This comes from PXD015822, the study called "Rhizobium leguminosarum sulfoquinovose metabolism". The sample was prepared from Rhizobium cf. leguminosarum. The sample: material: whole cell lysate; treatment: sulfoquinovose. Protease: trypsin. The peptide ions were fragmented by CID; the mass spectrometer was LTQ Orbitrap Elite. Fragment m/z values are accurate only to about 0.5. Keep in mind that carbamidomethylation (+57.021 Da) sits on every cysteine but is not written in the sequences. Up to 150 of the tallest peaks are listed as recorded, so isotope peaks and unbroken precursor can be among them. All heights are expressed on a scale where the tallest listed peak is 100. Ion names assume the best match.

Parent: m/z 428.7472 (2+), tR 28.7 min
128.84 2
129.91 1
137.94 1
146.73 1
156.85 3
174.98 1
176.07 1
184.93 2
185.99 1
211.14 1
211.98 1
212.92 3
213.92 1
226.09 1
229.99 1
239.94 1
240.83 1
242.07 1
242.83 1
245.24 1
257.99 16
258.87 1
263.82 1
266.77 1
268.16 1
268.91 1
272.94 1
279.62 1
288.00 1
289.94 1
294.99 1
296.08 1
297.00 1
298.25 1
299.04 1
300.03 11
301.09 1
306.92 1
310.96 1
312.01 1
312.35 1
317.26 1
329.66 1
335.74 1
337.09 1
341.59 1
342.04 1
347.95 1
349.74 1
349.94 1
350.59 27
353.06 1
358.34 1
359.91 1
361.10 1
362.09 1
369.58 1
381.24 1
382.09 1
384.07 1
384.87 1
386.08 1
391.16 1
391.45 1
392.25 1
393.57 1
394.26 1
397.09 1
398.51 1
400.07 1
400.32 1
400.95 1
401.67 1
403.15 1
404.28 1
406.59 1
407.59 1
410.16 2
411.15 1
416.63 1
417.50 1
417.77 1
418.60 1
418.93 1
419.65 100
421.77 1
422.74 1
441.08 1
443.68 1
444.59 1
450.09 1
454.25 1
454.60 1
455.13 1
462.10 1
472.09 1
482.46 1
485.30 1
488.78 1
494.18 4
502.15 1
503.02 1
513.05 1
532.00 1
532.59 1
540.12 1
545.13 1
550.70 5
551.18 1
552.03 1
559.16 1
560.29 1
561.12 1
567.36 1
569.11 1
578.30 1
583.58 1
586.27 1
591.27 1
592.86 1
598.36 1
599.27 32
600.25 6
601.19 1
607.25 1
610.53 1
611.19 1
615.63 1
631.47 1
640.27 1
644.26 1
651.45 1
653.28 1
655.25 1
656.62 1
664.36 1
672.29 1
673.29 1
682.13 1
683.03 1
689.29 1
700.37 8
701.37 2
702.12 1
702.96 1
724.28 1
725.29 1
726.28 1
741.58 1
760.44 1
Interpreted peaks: 599.27 -> y5+ | 300.03 -> y5++ | 700.37 -> y6+ +T | 350.59 -> y6++ | 257.99 -> b3+ +GVT | 419.65 -> precursor-H2O++ | 600.25 -> y5+ 13C | 701.37 -> y6+ 13C
Possible peptides:
1. GVTPVIDR (fairly confident)
Modified residues: none
Molecular formula: C37H65N11O12
Theoretical neutral mass: 855.4814 Da
Precursor mass error: -1.8 ppm
Share of listed intensity explained: 74%
Cleavages seen: 2 of 7
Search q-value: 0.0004
Residues whose order the peaks leave open: G1-V2, P4-R8